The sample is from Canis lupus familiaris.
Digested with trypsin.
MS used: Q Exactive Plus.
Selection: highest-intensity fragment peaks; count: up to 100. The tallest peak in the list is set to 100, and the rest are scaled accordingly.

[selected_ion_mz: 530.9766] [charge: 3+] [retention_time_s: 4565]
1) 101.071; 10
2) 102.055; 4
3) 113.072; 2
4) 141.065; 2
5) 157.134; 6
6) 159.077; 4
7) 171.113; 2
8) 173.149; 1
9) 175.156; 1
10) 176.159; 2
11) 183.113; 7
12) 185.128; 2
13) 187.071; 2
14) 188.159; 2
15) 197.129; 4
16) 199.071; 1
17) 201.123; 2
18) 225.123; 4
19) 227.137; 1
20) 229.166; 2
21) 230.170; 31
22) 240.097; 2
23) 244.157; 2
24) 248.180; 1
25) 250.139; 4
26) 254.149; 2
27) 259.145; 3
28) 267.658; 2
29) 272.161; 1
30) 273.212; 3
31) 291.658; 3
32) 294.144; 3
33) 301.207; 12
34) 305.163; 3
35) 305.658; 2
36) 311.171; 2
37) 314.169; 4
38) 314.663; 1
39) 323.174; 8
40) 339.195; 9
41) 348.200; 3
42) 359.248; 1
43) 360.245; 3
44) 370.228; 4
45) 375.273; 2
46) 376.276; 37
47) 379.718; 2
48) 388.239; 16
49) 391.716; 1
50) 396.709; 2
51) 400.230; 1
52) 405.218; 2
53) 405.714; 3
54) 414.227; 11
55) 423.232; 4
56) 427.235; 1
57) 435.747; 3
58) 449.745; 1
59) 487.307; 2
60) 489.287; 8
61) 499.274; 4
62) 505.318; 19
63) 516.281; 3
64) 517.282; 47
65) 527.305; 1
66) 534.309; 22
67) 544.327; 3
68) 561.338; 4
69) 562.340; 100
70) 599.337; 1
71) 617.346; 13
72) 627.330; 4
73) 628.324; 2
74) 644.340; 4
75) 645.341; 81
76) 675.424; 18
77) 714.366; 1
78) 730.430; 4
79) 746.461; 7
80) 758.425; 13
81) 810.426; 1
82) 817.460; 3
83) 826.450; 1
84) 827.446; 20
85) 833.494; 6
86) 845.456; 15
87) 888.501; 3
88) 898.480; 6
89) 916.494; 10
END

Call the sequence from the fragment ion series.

The precursor at m/z 530.9766, charge 3+, has a neutral mass of 1589.908 Da.

Starting from water plus a proton (19.018), the y series reads from the C-terminus:
y1 376.276: +357.258 = K(+229.16)
y2 505.318: +129.042 = E
y3 562.340: +57.022 = G
y4 675.424: +113.084 = L/I
y5 746.461: +71.037 = A
y6 833.494: +87.033 = S
End of the y ladder to MH+: 757.42 = an unresolved gap

The b ions, taken from the N-terminus, build up from a proton (1.007):
b1 301.207: +300.200 = A with the terminal +229.16
b2 388.239: +87.032 = S
b3 517.282: +129.043 = E
b4 645.341: +128.059 = Q
b5 758.425: +113.084 = L/I
b6 845.456: +87.031 = S
b7 916.494: +71.038 = A

We match the spectrum to (+229.16)-ASEQLSALGEK(+229.16), calculated mass 1589.903 Da. Caveat: nothing in these steps tells L from I.

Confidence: 99%
Annotated peaks:
- 101.07: imm(Q)
- 102.06: imm(E)
- 141.07: internal SA-H2O
- 157.13: internal AL-CO
- 159.08: internal SA
- 171.11: internal LG
- 183.11: internal LS-H2O
- 185.13: internal AL
- 187.07: internal GE
- 201.12: internal LS
- 230.17: whole tag
- 244.16: y2-H2O++
- 254.15: internal LSA-H2O
- 272.16: internal LSA
- 273.21: a1
- 301.21: b1
- 359.25: y1-NH3
- 360.25: a2
- 370.23: b2-H2O
- 376.28: y1
- 388.24: b2
- 487.31: y2-H2O
- 489.29: a3
- 499.27: b3-H2O
- 505.32: y2
- 517.28: b3
- 544.33: y3-H2O
- 562.34: y3
- 617.35: a4
- 627.33: b4-H2O
- 645.34: b4
- 675.42: y4
- 730.43: a5
- 746.46: y5
- 758.43: b5
- 817.46: a6
- 827.45: b6-H2O
- 833.49: y6
- 845.46: b6
- 888.50: a7
- 898.48: b7-H2O
- 916.49: b7